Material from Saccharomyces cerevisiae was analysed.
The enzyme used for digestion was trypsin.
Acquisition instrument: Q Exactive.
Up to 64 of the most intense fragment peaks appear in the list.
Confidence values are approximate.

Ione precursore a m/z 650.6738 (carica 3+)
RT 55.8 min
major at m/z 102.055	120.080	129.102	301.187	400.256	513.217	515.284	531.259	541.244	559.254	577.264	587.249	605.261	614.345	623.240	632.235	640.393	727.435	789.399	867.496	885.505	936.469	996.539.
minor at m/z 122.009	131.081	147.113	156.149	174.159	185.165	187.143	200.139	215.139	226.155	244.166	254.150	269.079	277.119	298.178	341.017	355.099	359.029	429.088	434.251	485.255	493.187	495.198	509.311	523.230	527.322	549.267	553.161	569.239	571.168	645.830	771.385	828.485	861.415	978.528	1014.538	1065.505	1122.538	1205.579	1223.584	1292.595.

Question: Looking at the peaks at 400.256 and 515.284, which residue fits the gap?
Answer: The interval measures 115.028 and matches aspartate (D), residue mass 115.027.

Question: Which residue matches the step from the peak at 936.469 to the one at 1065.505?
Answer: A difference of 129.036 is observed; it matches glutamate (E), residue mass 129.043.

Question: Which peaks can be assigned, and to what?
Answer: 102.06 = immonium E | 120.08 = immonium F | 129.10 = y1-H2O | 147.11 = y1 | 187.14 = internal TI-CO | 215.14 = internal TI | 226.16 = b2 | 244.17 = y2 | 254.15 = internal VGP | 277.12 = internal FE | 298.18 = internal PLS | 301.19 = y3 | 400.26 = y4 | 434.25 = y9-H2O^2 | 509.31 = b5-H2O | 515.28 = y5 | 527.32 = b5 | 614.35 = y6 | 727.44 = y7 | 771.39 = b7-H2O | 789.40 = b7 | 828.49 = y8 | 867.50 = y9-H2O | 885.51 = y9 | 936.47 = b8 | 996.54 = y10-H2O | 1014.54 = y10 | 1065.51 = b9 | 1122.54 = b10 | 1205.58 = b11-H2O | 1223.58 = b11 | 1292.60 = y12-H2O

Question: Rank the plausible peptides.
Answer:
  KPLSTIC(mmts)FEGTIVDVGPK - confident